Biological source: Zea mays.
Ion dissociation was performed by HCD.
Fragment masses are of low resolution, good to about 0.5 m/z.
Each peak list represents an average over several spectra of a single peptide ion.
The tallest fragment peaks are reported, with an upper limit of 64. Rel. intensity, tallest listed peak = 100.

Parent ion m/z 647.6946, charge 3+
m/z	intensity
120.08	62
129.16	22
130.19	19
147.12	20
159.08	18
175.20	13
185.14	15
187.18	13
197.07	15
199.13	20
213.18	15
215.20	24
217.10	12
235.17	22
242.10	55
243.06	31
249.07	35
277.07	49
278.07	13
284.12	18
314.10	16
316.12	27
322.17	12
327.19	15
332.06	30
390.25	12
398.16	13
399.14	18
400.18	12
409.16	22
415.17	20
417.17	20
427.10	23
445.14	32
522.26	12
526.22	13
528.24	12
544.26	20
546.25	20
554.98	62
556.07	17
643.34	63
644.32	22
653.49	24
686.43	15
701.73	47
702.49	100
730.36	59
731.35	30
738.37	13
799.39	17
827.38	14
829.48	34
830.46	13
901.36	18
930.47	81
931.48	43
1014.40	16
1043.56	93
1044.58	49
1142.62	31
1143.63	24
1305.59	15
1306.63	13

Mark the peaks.
147.12 -> y1 +K, 409.16 -> y3 +YV, 546.25 -> y4 +H, 643.34 -> y5 +P, 322.17 -> y5²⁺, 730.36 -> y6 +S, 829.48 -> y7 +V, 415.17 -> y7²⁺, 930.47 -> y8 +T, 1043.56 -> y9 +L, 522.26 -> y9²⁺, 1142.62 -> y10 +V, 242.10 -> b3 +AGI, 799.39 -> b8, 528.24 -> y4-H2O, 327.19 -> a4, 129.16 -> b2 or y1-H2O, 644.32 -> y5 isotope, 731.35 -> y6 isotope, 830.46 -> y7 isotope, 931.48 -> y8 isotope, 1044.58 -> y9 isotope, 1143.63 -> y10 isotope

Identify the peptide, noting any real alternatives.
1) AGIIESDLVLTVSPHYVK: near certain, 99%

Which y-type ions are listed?
y1, y3, y4, y5, y6, y7, y8, y9 and y10.

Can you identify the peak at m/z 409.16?
The peak at m/z 409.16 comes from y3, that is, the last 3 residues (YVK), charge 1+.

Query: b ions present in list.
b3 and b8.